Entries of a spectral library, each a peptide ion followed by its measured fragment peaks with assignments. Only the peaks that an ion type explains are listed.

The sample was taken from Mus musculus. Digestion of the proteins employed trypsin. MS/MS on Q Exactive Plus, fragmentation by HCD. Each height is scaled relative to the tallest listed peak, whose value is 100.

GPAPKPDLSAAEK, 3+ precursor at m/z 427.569
(830.426,66%) = y8
(663.342,6%) = b7
(618.341,10%) = y6
(563.812,12%) = y11²⁺
(528.290,9%) = y10²⁺
(505.263,13%) = y5
(479.765,9%) = y9²⁺
(415.717,6%) = y8²⁺
(408.561,10%) = y12³⁺
(347.195,8%) = y3
(276.156,4%) = y2
(258.144,5%) = y2-H2O
(230.114,5%) = int. SAA
(226.120,9%) = b3
(155.082,58%) = b2
(147.113,41%) = y1
(130.087,19%) = y1-NH3
(129.103,100%) = y1-H2O
(127.087,54%) = a2
(102.056,18%) = immonium E
ID confidence: 99%

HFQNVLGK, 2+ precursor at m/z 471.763
(805.459,24%) = y7
(796.412,5%) = b7
(739.391,10%) = b6
(722.367,2%) = b6-NH3
(711.393,5%) = a6
(658.389,11%) = y6
(626.305,29%) = b5
(609.277,2%) = b5-NH3
(598.309,10%) = a5
(530.331,3%) = y5
(527.237,22%) = b4
(489.247,5%) = int. FQNV
(455.264,2%) = int. QNVL
(416.289,3%) = y4
(413.195,2%) = b3
(403.230,2%) = y7²⁺
(395.182,6%) = b3-H2O
(390.179,4%) = int. FQN
(342.177,5%) = int. QNV
(327.204,2%) = int. NVL
(317.219,17%) = y3
(313.658,2%) = b5²⁺
(285.135,26%) = b2
(276.135,4%) = int. FQ
(257.140,19%) = a2
(243.111,2%) = int. QN
(214.120,2%) = int. NV
(213.161,2%) = int. VL
(204.135,47%) = y2
(187.108,5%) = y2-NH3
(186.124,14%) = y2-H2O
(185.165,3%) = int. VL-CO
(171.112,2%) = int. LG
(147.113,28%) = y1
(143.118,2%) = int. LG-CO
(130.087,17%) = y1-NH3
(129.103,43%) = y1-H2O
(120.081,13%) = immonium F
(110.072,100%) = immonium H
(101.108,3%) = immonium K
(101.072,4%) = immonium Q
(87.056,4%) = immonium N
(86.097,50%) = immonium L/I
(84.082,27%) = immonium K-NH3
(84.045,7%) = immonium Q-NH3
(72.082,35%) = immonium V
ID confidence: 99%

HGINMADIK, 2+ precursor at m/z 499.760
(861.451,27%) = y8
(852.406,11%) = b8
(804.430,7%) = y7
(739.321,83%) = b7
(722.297,6%) = b7-NH3
(721.311,9%) = b7-H2O
(691.342,7%) = y6
(624.296,10%) = b6
(596.296,3%) = a6
(553.253,15%) = b5
(490.751,4%) = prec-H2O²⁺
(432.155,4%) = int. NMAD
(422.211,10%) = b4
(416.195,3%) = int. GINM
(375.226,6%) = y3
(318.111,3%) = int. MAD
(312.651,3%) = b6²⁺
(308.173,14%) = b3
(290.162,9%) = b3-H2O
(285.157,5%) = int. GIN
(260.197,79%) = y2
(242.186,13%) = y2-H2O
(228.135,6%) = int. IN
(200.139,5%) = int. IN-CO
(195.088,37%) = b2
(187.071,3%) = int. AD
(167.093,5%) = a2
(147.113,74%) = y1
(130.087,31%) = y1-NH3
(129.103,50%) = y1-H2O
(110.072,100%) = immonium H
(104.053,7%) = immonium M
(88.040,3%) = immonium D
(86.097,87%) = immonium L/I
(84.081,24%) = immonium K-NH3
ID confidence: 99%

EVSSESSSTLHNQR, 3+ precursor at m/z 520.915
(1158.550,4%) = y10
(1029.507,16%) = y9
(942.473,14%) = y8
(855.443,17%) = y7
(768.413,18%) = y6
(666.811,39%) = y12²⁺
(657.808,7%) = y12-H2O²⁺
(623.295,28%) = y11²⁺
(614.787,6%) = y11-NH3²⁺
(579.780,23%) = y10²⁺
(570.773,24%) = y10-H2O²⁺
(554.280,49%) = y4
(515.258,64%) = y9²⁺
(506.256,5%) = y9-H2O²⁺
(471.741,23%) = y8²⁺
(428.226,14%) = y7²⁺
(417.221,32%) = y3
(384.711,7%) = y6²⁺
(376.195,8%) = y6-NH3²⁺
(304.115,9%) = int. SSE
(303.178,8%) = y2
(298.140,15%) = b3-H2O
(286.104,17%) = int. SSE-H2O
(277.643,7%) = y4²⁺
(229.119,13%) = b2
(217.082,15%) = int. SE
(211.108,21%) = b2-H2O
(201.124,100%) = a2
(199.072,17%) = int. SE-H2O
(189.087,14%) = int. ST
(175.120,18%) = y1
(175.072,22%) = int. SS
(171.077,5%) = int. ST-H2O
(157.061,20%) = int. SS-H2O
(147.076,30%) = int. SS-CO
(110.072,11%) = immonium H
ID confidence: 99%